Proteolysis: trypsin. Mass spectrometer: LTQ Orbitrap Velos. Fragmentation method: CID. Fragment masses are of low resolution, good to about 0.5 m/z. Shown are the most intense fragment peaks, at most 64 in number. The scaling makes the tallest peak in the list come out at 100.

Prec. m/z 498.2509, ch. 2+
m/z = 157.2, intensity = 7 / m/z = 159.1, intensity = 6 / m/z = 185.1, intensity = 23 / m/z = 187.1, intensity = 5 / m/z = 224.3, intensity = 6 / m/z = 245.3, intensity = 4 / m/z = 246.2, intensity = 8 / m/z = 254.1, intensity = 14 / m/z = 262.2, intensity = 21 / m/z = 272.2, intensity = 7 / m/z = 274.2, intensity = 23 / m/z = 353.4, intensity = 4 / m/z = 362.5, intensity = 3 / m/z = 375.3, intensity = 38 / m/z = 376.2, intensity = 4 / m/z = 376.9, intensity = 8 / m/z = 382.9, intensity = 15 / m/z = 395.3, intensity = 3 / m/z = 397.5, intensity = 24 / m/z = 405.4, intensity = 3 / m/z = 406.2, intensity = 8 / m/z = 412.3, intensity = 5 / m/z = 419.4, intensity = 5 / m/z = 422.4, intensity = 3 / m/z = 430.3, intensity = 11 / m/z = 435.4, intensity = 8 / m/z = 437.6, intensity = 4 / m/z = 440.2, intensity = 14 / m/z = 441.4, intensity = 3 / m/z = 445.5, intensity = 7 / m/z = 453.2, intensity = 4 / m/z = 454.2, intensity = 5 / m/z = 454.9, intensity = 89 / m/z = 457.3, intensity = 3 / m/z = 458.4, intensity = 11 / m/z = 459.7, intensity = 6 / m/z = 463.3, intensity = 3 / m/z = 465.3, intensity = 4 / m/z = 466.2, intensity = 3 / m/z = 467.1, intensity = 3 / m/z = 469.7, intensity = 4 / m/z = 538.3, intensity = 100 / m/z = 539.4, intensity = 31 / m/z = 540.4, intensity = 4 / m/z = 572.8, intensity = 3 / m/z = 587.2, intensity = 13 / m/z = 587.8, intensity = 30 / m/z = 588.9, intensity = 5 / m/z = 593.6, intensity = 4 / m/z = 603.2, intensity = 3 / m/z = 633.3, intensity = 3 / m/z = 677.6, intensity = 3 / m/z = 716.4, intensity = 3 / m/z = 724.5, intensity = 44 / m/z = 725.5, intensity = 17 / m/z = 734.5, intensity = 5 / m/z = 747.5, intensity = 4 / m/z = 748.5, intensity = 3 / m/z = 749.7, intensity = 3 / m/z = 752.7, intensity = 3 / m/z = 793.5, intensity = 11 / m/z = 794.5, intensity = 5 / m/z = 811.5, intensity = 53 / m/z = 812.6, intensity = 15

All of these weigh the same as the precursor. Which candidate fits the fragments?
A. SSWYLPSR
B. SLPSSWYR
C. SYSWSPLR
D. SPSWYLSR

Chosen: D (SPSWYLSR). Matched b and y ions: 3 for A, 1 for B, 1 for C and 12 for D.

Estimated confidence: almost certain
Ions assigned: 262.2 -> y2, 375.3 -> y3, 538.3 -> y4, 724.5 -> y5, 811.5 -> y6, 406.2 -> y6++, 454.9 -> y7++, 185.1 -> b2, 272.2 -> b3, 458.4 -> b4, 734.5 -> b6, 397.5 -> y6-H2O++, 254.1 -> b3-H2O, 440.2 -> b4-H2O, 603.2 -> b5-H2O, 716.4 -> b6-H2O, 430.3 -> a4, 793.5 -> y6-H2O or a7, 159.1 -> imm(W), 376.2 -> y3 13C, 441.4 -> b4-H2O 13C, 539.4 -> y4 13C, 725.5 -> y5 13C, 812.6 -> y6 13C